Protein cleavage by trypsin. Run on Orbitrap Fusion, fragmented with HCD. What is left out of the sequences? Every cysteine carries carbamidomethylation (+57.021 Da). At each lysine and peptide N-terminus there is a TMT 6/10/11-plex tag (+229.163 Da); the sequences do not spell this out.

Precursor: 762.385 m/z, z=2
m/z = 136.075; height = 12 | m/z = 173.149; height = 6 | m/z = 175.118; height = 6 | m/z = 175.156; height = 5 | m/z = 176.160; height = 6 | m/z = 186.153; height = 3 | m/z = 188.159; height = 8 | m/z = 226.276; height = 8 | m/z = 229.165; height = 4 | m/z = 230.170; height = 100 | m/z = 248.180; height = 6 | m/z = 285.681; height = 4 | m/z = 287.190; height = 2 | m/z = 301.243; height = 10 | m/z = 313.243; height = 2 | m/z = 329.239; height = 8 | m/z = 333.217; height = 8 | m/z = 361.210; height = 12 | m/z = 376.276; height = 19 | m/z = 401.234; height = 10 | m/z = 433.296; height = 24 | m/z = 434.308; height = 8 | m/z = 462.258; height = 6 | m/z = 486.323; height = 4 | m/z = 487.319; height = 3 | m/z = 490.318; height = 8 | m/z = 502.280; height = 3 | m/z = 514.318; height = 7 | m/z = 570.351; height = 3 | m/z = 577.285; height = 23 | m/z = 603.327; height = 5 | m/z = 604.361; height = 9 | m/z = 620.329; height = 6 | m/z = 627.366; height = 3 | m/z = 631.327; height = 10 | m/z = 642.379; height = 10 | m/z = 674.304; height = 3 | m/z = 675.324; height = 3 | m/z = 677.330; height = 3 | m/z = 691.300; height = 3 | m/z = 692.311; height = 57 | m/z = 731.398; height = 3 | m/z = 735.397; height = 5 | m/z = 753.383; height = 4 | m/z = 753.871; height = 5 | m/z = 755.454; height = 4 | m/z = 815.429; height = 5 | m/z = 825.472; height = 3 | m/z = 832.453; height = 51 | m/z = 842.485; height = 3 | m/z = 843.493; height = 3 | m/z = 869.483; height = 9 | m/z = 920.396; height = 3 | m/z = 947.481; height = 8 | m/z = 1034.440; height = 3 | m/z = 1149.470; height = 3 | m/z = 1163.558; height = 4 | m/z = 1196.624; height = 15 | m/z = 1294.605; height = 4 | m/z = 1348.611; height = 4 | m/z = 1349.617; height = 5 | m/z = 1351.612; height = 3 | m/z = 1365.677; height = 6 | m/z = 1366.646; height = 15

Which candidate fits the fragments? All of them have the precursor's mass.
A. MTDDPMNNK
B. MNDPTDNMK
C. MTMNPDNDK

Best fit: A
Matching b and y ions: 13 for A, 3 for B and 4 for C.

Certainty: 0.99
Peak identities: 230.170: whole tag, 333.217: a1, 361.210: b1, 376.276: y1, 462.258: b2, 490.318: y2, 577.285: b3, 604.361: y3, 674.304: b4-H2O, 692.311: b4, 735.397: y4, 753.383: precursor-H2O++, 753.871: precursor-NH3++, 815.429: y5-NH3, 832.453: y5, 920.396: b6, 947.481: y6, 1034.440: b7, 1163.558: y8